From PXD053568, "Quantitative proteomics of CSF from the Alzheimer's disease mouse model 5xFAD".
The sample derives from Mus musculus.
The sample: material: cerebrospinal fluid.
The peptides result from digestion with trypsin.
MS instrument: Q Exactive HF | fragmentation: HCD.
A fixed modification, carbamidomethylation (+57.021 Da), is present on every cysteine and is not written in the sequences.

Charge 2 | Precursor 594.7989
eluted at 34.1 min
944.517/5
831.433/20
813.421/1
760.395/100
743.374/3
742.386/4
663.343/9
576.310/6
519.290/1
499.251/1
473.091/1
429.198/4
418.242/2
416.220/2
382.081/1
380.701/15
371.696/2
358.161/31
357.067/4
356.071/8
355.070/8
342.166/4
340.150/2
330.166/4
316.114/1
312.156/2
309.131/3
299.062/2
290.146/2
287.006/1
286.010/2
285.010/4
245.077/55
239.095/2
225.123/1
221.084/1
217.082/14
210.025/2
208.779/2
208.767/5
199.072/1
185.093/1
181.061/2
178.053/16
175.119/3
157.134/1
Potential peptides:
#1 DELAPSGTGVSR: very strong, 99%
Chemical formula: C48H81N15O20; Monoisotopic mass: 1187.5782 Da; Mass error: +4.2 ppm; Intensity explained: 79%; Backbone bonds with an ion: 8 of 11; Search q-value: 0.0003; From protein: Amyloid beta precursor like protein 1 (Aplp1, Q03157); Organism: Mus musculus; Measured neutral mass: 1187.583 Da; Order not shown by the fragments: D1-E2, G9-S11
Peak labels:
mz,ion
175.119,y1
418.242,y4
519.290,y5
576.310,y6
663.343,y7
760.395,y8
380.701,y8 2+
831.433,y9
416.220,y9 2+
944.517,y10
245.077,b2
358.161,b3
429.198,b4
742.386,y8-H2O
743.374,y8-NH3
371.696,y8-H2O 2+
813.421,y9-H2O
340.150,b3-H2O
217.082,a2
330.166,a3
185.093,internal PS
499.251,internal PSGTGV